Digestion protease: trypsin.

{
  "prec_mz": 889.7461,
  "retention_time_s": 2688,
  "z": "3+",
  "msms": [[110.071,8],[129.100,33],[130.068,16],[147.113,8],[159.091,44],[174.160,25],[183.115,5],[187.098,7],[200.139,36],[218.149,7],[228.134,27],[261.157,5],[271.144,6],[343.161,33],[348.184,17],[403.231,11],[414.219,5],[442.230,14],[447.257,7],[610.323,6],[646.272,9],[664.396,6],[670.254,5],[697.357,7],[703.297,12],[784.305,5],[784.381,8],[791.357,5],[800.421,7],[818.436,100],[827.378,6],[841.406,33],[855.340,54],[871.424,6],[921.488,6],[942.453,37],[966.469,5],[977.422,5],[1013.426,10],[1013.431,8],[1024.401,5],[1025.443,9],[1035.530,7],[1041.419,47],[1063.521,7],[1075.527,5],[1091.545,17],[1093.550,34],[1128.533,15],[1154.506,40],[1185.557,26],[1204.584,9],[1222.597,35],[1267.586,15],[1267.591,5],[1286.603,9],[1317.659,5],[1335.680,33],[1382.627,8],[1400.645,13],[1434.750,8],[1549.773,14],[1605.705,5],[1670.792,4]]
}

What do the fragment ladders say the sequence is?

The 3+ precursor at m/z 889.7461 corresponds to a neutral mass of 2666.216 Da.

Beginning at water plus a proton (19.018), read the y ions from the C-terminus:
y1 147.113: +128.095 = K
y? 261.157: +114.044 = tentatively N, or G + G
y? 348.184: +87.027 = S
y? 447.257: +99.073 = V
y? 610.323: +163.066 = Y
y? 697.357: +87.034 = S
y? 784.381: +87.024 = S
y? 841.406: +57.025 = G
y? 942.453: +101.047 = T
y? 1128.533: +186.080 = W
y? 1185.557: +57.024 = G
y? 1286.603: +101.046 = T
y? 1400.645: +114.042 = N
From the final y ion to the full peptide (MH+): 1266.58 = a gap (residues unknown)

b ladder as read from the N-terminus, with a proton (1.007) as the base:
b? 670.254: +669.247 = a gap (residues unknown)
b? 784.305: +114.051 = N
b? 855.340: +71.035 = A
b? 1041.419: +186.079 = W
b? 1154.506: +113.087 = L/I
b? 1267.591: +113.085 = L/I

These steps get as far as [gap 669.247]NAWLLNTGWTGSSYVS[gap 114.044]K, leaving the gaps open. Each L may be isoleucine.

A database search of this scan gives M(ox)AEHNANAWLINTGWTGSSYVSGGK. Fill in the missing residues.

669.247: M(ox)AEHNA, 669.254 by calculation
114.044: GG, 114.043 by calculation
Calculated mass 2666.218 Da; observed 2666.216 Da.

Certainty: secure, 99%
Peak identities: 110.071 is imm. H | 147.113 is y1 | 159.091 is imm. W | 200.139 is IN-CO internal | 228.134 is IN internal | 261.157 is y3 | 348.184 is y4 | 447.257 is y5 | 610.323 is y6 | 670.254 is b6 | 697.357 is y7 | 784.305 is b7 | 784.381 is y8 | 841.406 is y9 | 855.340 is b8 | 942.453 is y10 | 977.422 is b18-NH3²⁺ | 1013.426 is a9 | 1024.401 is b9-NH3 | 1041.419 is b9 | 1128.533 is y11 | 1154.506 is b10 | 1185.557 is y12 | 1267.591 is b11 | 1286.603 is y13 | 1382.627 is y14-H2O | 1400.645 is y14